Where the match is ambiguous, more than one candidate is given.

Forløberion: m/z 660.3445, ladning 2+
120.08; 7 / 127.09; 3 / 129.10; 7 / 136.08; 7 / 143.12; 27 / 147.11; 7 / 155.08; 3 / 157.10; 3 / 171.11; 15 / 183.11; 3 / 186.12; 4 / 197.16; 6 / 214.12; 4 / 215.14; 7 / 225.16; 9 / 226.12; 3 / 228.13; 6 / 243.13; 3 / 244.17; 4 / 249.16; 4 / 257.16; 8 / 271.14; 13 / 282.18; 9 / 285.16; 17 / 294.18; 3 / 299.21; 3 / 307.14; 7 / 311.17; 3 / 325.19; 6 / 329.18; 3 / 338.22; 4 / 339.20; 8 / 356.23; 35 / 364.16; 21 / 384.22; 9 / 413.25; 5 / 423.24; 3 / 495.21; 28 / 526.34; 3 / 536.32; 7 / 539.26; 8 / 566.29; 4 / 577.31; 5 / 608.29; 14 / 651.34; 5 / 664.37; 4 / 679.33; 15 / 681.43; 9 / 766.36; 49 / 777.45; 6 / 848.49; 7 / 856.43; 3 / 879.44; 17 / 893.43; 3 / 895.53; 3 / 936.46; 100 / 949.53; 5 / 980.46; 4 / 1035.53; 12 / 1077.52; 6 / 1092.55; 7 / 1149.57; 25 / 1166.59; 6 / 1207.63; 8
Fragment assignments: 147.11 (y1) | 307.14 (y2) | 364.16 (y3) | 495.21 (y4) | 608.29 (y5) | 679.33 (y6) | 766.36 (y7) | 879.44 (y8) | 936.46 (y9) | 1035.53 (y10) | 1092.55 (y11) | 1149.57 (y12) | 171.11 (b2) | 228.13 (b3) | 285.16 (b4) | 384.22 (b5) | 129.10 (y1-H2O) | 566.29 (y12-H2O(2+)) | 423.24 (b6-H2O) | 536.32 (b7-H2O) | 143.12 (a2) | 257.16 (a4) | 356.23 (a5) | 651.34 (parent-H2O(2+)) | 157.10 (GV internal) | 214.12 (GGV internal) | 271.14 (GGVG internal) | 329.18 (GLSA internal)
Ranking:
  GLGGVGLSAIMGC(cam)K (99%)
Formula: C55H98N16O17S2
Calculated mass: 1318.6737 Da
Mass error: +0.5 ppm
Intensity explained: 72%
Bond coverage: 12 of 13
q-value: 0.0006
Neutral mass: 1318.674 Da

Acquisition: Species sampled: Homo sapiens. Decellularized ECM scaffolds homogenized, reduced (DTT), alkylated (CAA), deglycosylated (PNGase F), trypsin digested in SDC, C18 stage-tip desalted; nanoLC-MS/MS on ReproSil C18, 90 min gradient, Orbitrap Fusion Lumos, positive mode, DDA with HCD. The peptides come from proteins digested with trypsin. Fragmentation was carried out by HCD, with Orbitrap Fusion Lumos as the instrument.